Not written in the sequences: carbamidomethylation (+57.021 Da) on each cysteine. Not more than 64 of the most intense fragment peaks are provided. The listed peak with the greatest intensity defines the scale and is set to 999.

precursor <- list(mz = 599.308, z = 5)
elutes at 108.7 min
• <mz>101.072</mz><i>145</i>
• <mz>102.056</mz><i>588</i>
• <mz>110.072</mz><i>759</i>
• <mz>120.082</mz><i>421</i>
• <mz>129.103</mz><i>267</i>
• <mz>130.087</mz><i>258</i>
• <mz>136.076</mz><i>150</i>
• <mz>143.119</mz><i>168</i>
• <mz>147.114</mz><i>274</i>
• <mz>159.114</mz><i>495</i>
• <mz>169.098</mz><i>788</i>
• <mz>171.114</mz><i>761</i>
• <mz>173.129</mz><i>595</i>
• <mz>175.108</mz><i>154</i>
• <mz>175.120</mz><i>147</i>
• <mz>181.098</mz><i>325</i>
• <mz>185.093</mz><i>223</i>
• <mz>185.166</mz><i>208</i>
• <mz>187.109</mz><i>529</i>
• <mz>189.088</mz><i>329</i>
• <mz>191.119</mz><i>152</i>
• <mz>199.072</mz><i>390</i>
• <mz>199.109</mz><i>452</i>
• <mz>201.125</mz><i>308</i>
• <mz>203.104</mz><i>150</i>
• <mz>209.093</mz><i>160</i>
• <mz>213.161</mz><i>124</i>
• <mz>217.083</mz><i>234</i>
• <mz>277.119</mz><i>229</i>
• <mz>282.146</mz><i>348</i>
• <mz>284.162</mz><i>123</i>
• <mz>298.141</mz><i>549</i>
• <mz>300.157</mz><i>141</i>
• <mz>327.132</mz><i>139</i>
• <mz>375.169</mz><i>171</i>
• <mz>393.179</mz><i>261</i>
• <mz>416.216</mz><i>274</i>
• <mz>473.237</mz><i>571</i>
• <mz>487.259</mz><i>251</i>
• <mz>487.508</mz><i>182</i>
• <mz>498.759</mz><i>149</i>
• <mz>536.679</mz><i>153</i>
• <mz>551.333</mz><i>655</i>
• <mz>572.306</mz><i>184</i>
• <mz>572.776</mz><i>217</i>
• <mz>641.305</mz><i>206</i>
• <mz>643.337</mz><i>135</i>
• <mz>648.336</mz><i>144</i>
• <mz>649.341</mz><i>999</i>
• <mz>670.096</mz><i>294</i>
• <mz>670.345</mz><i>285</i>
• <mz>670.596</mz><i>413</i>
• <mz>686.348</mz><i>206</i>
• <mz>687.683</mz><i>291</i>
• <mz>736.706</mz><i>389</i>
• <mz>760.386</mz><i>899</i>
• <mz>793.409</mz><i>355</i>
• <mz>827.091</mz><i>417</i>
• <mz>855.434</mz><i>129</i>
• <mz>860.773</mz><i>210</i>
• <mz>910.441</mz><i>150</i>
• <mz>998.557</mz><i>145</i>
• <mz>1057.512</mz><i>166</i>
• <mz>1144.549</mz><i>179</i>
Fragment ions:
mz,ion
147.114,y1
416.216,y4
473.237,y5
572.306,y6
686.348,y7
910.441,y9
1057.512,y10
1144.549,y11
572.776,y11²⁺
641.305,y12²⁺
649.341,y19³⁺
687.683,y20³⁺
736.706,y21³⁺
760.386,y22³⁺
793.409,y23³⁺
827.091,y24³⁺
860.773,y25³⁺
187.109,b2
129.103,y1-H2O
130.087,y1-NH3
169.098,b2-H2O
298.141,b3-H2O
159.114,a2
143.119,internal VA-CO
171.114,internal VA
173.129,internal TV-CO
175.108,internal TT-CO
181.098,internal PT-H2O
185.093,internal TT-H2O
189.088,internal SE-CO
199.072,internal SE-H2O
199.109,internal PT
201.125,internal TV
203.104,internal TT
217.083,internal SE
282.146,internal PTT-H2O
300.157,internal PTT
327.132,internal GPGD
102.056,imm E
110.072,imm H
120.082,imm F
Proposed peptide: VSEPTTVAFDVRPGGVVHSFSHNVGPGDK
Assignment confidence: near certain, 99%
Mods: none
Formula: C132H202N38O42
Protein match: Myeloid-derived growth factor (MYDGF, Q969H8)
Protein positions: 32-60
Neutral mass: 2991.504 Da

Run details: The sample was prepared from Homo sapiens. Fragmentation: HCD.